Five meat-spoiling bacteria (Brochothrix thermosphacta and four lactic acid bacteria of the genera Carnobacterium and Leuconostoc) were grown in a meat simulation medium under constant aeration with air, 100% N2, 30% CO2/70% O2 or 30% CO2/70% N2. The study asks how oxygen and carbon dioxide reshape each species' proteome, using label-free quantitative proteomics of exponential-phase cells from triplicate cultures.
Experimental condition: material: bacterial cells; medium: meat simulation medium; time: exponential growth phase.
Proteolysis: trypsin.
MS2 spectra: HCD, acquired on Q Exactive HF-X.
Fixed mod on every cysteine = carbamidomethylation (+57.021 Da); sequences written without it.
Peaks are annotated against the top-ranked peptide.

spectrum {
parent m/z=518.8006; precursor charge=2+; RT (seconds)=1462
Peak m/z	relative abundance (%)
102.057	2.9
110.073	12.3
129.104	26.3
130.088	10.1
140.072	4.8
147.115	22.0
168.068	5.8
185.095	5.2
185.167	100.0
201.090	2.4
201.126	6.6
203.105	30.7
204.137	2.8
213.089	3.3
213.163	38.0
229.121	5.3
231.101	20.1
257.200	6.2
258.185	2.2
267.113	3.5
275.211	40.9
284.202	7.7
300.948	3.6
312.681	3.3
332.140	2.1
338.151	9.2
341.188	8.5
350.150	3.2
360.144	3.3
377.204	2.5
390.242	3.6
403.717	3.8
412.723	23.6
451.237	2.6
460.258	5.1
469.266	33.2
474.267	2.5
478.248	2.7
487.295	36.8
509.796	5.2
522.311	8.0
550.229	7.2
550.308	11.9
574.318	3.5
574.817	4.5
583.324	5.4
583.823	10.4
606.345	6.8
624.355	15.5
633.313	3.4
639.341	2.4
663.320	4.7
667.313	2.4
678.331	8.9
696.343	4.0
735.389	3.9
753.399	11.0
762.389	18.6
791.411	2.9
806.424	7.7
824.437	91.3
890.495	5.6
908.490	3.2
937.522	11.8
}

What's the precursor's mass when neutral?
The calculation (m/z − 1.00728) × 2 returns 1035.587 Da.

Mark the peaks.
E immonium: 102.057
H immonium: 110.073
y1-H2O: 129.104
y1-NH3: 130.088
y1: 147.115
internal-PD-CO: 185.095
a2: 185.167
internal-AE: 201.090
internal-PD: 213.089
b2: 213.163
y2-H2O: 257.200
y2-NH3: 258.185
internal-EH: 267.113
y2: 275.211
b3: 284.202
y5^2+: 312.681
internal-AEH: 338.151
internal-PDK: 341.188
internal-HPD: 350.150
y6^2+: 377.204
y3: 390.242
y7-H2O^2+: 403.717
y7^2+: 412.723
internal-IAEH: 451.237
y8-H2O^2+: 460.258
y8^2+: 469.266
internal-HPDK: 478.248
y4: 487.295
precursor-H2O^2+: 509.796
a5: 522.311
b5: 550.308
y5-H2O: 606.345
y5: 624.355
y6-H2O: 735.389
y6: 753.399
b7: 762.389
y7-H2O: 806.424
y7: 824.437
y8: 937.522

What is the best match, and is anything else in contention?
VIAEHPDKK (confident)

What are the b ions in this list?
b2, b3, b5 and b7.

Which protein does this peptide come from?
6-phosphogluconate dehydrogenase, decarboxylating (gndA, A0AAW9K7Q2, Carnobacterium maltaromaticum), residues 42 to 50.